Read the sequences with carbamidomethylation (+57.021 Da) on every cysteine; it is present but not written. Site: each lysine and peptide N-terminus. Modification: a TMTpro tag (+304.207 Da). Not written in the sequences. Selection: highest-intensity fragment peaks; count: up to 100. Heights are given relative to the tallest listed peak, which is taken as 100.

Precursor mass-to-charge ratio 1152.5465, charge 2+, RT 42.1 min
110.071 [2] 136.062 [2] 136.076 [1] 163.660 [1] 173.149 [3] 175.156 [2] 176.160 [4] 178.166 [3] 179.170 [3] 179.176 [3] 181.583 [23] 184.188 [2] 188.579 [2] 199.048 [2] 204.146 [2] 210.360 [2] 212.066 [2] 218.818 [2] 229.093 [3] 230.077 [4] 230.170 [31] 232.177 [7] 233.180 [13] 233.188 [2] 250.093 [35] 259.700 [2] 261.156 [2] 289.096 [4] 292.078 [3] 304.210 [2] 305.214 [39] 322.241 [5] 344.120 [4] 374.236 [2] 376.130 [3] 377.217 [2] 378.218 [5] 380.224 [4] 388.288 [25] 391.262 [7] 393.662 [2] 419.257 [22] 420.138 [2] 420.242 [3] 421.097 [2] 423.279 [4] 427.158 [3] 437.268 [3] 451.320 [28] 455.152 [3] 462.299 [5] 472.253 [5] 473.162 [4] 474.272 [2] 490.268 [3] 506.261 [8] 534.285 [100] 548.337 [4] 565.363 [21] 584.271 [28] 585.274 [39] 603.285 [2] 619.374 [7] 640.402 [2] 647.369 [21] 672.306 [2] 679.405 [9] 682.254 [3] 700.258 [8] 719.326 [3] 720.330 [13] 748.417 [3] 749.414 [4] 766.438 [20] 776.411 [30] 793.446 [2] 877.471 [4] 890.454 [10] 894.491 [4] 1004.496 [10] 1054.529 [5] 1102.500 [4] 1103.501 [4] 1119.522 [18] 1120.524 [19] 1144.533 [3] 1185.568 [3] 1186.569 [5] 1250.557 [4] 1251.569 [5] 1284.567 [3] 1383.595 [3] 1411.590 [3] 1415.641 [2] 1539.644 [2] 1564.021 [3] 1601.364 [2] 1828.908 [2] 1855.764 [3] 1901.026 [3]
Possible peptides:
- NDIENNDMCQSNNK: near certain
Mods: only the fixed ones; Elemental formula: C79[13C]14H152N24[15N]4O35S2; Backbone bonds with an ion: 13 of 13; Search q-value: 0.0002; From protein: Uncharacterized protein (PF3D7_0706500, C0H4L6); Residues: 832-845; Protein's organism: Plasmodium falciparum; Neutral mass: 2303.078 Da
Peak assignments:
- y1, 451.320
- y2, 565.363
- y3, 679.405
- y4, 766.438
- y5, 894.491
- y6, 1054.529
- y7, 1185.568
- b1, 419.257
- b2, 534.285
- b3, 647.369
- b4, 776.411
- b5, 890.454
- b6, 1004.496
- b7, 1119.522
- b8, 1250.557
- y2-17, 548.337
- y4-17, 749.414
- y5-17, 877.471
- b7-17, 1102.500
- a1, 391.262
- a3, 619.374
- a4, 748.417
- internal-NN, 229.093
- internal-ND, 230.077
- internal-CQ, 289.096
- internal-MC, 292.078
- internal-NND, 344.120
- internal-CQS, 376.130
- internal-MCQ, 420.138
- internal-ENND, 473.162
- intact tag, 305.214
- b7-17 M+1, 1103.501
- b7 M+1, 1120.524
- b8 M+1, 1251.569

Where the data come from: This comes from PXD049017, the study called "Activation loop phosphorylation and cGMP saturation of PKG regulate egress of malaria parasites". Organism(s): Plasmodium falciparum 3D7. Recorded for this sample: strain: 3D7; material: schizonts; treatment: compound 2 for 2 h then washout for 15 min; extract: phosphopeptides (SMOAC TiO2 and Fe-NTA), high pH reversed-phase fraction; tmt mix: PKG-GFP control, pkg T695A and pkg T695E lines (rapamycin treated), 3 biological x 2 technical replicates; fraction: 4. The sample was digested using trypsin. The instrument in this experiment was Orbitrap Eclipse; ions were fragmented by HCD.